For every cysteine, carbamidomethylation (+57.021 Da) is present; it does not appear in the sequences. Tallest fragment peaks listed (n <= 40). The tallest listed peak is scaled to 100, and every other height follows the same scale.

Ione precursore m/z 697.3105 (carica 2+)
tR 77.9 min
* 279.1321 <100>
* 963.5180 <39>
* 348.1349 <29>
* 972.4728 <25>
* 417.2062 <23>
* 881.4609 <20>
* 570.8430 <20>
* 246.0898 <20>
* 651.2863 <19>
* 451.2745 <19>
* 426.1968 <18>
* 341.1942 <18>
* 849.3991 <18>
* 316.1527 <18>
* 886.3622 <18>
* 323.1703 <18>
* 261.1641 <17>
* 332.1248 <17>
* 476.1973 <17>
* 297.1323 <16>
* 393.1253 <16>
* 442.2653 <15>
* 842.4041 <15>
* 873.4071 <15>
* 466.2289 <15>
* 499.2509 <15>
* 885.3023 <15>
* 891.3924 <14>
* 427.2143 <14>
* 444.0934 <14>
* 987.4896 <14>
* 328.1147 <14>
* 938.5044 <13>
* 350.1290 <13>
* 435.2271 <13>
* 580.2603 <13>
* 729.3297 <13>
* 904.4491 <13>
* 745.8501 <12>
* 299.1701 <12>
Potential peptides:
1) MNYLDSFPFPY (prob. 45%)
Neutral mass: 1392.606 Da
Explained peaks: 279.13 y2 +PY | 426.20 y3 +F | 246.09 b2 +MN

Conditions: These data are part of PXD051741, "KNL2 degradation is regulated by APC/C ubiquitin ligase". Taxonomy: Arabidopsis thaliana. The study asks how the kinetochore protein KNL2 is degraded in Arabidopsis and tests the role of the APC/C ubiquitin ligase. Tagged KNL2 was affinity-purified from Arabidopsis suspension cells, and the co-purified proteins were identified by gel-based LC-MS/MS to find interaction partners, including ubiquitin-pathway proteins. Experimental condition: extract: IgG bead affinity purification, in-gel tryptic digest. Proteolytic enzyme: trypsin. Recorded on maXis.